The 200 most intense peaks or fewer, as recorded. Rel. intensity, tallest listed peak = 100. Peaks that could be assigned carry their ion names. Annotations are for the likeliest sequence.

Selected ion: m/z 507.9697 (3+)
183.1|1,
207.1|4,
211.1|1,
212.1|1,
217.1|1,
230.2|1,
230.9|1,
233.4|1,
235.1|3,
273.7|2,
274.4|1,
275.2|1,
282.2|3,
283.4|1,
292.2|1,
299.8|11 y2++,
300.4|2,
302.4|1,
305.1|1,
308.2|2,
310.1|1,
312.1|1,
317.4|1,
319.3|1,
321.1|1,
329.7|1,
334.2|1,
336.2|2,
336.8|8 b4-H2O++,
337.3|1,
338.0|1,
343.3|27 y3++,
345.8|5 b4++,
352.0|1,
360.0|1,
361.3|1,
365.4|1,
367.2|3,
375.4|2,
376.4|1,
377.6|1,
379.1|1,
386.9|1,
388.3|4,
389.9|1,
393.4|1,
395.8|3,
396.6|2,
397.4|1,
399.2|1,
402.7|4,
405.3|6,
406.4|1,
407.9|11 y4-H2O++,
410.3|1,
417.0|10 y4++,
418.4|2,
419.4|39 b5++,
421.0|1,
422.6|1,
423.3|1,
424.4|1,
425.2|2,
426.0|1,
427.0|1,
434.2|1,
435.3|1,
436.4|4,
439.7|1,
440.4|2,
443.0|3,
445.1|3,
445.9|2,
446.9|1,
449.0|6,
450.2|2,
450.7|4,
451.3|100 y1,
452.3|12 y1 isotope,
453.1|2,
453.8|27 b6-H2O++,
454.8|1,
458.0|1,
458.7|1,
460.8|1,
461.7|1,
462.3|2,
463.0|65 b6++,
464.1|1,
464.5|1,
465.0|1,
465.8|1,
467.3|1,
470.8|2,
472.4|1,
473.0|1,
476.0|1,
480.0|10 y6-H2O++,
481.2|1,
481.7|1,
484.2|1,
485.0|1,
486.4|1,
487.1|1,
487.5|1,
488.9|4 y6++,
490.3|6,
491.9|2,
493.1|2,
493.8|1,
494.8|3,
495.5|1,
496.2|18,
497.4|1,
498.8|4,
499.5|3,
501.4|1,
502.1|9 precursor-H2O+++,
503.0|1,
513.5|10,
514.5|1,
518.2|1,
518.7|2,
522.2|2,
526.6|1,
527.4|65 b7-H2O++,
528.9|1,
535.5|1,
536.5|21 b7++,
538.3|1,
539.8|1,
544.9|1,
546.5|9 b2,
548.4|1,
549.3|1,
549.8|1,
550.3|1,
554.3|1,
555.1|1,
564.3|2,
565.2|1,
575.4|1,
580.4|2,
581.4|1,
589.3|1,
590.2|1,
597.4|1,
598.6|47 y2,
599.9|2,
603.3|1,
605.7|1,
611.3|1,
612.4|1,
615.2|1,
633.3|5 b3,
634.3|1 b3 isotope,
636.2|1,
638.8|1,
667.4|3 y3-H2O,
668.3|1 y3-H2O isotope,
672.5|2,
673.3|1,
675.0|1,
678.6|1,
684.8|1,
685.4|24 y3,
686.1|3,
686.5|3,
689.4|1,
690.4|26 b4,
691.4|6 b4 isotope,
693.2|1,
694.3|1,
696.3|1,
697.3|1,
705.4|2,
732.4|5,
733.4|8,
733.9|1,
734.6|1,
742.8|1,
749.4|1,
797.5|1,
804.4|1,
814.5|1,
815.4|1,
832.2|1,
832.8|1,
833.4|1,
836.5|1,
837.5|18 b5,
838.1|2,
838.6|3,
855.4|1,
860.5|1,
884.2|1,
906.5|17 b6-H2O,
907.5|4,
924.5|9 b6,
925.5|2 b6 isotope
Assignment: [TMTpro]-IQSGFSFK[TMTpro]
ID confidence: 0.99
Elemental formula: C59[13C]14H114N12[15N]4O18
Calculated monoisotopic mass: 1520.8848 Da
Bonds covered: 6 of 7
From protein: Regulator of microtubule dynamics protein 3 (Rmdn3, Q3UJU9)
Residues: 343-350
Species: Mus musculus
Measured neutral mass: 1520.887 Da
Stretches of unproven order: I1-Q2

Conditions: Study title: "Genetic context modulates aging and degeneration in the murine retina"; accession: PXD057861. Organism(s): Mus musculus. Sample conditions: material: retina; mixed conditions: nine mouse strains at 4, 12 and 18 months, both sexes, plus pooled carrier channel. The proteins underwent trypsin digestion. Fragmentation by CID; spectra measured on Orbitrap Eclipse. MS2 resolution: low (0.5 m/z tolerance).